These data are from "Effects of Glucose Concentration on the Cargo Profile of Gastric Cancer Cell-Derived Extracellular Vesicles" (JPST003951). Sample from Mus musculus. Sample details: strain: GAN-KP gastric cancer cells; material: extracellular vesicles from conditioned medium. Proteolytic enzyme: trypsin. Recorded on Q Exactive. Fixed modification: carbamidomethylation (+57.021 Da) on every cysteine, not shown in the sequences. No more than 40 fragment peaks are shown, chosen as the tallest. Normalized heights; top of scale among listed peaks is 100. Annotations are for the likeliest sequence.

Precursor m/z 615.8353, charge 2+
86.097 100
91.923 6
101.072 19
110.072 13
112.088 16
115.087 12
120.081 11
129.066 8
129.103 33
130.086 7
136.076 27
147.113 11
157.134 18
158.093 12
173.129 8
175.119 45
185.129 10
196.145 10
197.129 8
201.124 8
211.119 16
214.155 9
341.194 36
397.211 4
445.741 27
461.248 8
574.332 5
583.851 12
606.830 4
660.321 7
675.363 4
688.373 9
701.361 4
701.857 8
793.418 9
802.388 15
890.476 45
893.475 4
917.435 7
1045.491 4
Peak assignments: 175.119 [y1], 793.418 [y7], 397.211 [y7²⁺], 890.476 [y8], 445.741 [y8²⁺], 341.194 [b3], 893.475 [b9], 158.093 [y1-NH3], 675.363 [b7-H2O], 606.830 [parent-H2O²⁺], 173.129 [internal-SL-CO], 201.124 [internal-SL], 86.097 [L/I immonium], 112.088 [R-NH3 immonium], 136.076 [Y immonium]
Sequences that fit:
- [Acetyl]-AARPPASLSYR: fairly confident
Calculated mass: 1229.6517 Da; Precursor error: +3.6 ppm; Matched intensity: 56%; Bonds covered: 4 of 10; From protein: Membrane-bound glycerophospholipid O-acyltransferase 1 (Mboat1, Q8BH98); Protein positions: 2-12; Protein's organism: Mus musculus; Residues the ladder does not order: A1-R3, P5-S9